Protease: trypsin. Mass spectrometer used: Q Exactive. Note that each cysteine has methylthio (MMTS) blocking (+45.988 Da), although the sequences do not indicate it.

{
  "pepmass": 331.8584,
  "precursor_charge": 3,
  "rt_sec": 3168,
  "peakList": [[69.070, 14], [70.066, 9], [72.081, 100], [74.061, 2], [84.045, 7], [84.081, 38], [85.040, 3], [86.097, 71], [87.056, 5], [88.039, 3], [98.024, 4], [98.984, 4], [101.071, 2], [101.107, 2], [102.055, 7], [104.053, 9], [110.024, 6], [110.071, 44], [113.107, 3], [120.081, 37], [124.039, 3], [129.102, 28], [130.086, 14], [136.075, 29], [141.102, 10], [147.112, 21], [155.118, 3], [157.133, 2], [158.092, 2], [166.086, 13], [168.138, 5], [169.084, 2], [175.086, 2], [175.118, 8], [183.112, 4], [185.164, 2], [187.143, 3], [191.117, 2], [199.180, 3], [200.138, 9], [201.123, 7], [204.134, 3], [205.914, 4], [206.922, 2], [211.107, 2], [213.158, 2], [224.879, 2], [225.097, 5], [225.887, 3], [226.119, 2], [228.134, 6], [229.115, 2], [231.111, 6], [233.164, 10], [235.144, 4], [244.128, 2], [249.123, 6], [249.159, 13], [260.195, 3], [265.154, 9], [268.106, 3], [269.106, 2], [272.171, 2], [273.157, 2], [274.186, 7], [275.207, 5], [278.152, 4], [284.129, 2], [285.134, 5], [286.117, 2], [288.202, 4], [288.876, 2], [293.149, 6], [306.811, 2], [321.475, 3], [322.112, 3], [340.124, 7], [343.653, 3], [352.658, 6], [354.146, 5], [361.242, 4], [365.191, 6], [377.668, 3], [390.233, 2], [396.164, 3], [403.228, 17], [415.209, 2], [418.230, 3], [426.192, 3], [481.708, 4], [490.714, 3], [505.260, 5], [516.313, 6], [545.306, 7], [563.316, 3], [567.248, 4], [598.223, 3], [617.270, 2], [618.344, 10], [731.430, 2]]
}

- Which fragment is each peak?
  147.112 y1; 74.061 y1 2+; 275.207 y2; 390.233 y3; 505.260 y4; 618.344 y5; 731.430 y6; 129.102 y1-H2O; 130.086 y1-NH3; 244.128 y4-H2O 2+; 235.144 a2; 72.081 imm V; 84.081 imm K-NH3; 86.097 imm L/I; 88.039 imm D; 101.107 imm K; 136.075 imm Y

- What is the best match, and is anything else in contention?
  VYILDDKK
Conf.: near certain, 99%
Alternative assignments: n/a

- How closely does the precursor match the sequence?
  Error in ppm: -0.9 (calculated m/z 331.8587).

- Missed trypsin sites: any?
  The missed-cleavage count is 1, with no cut after K7.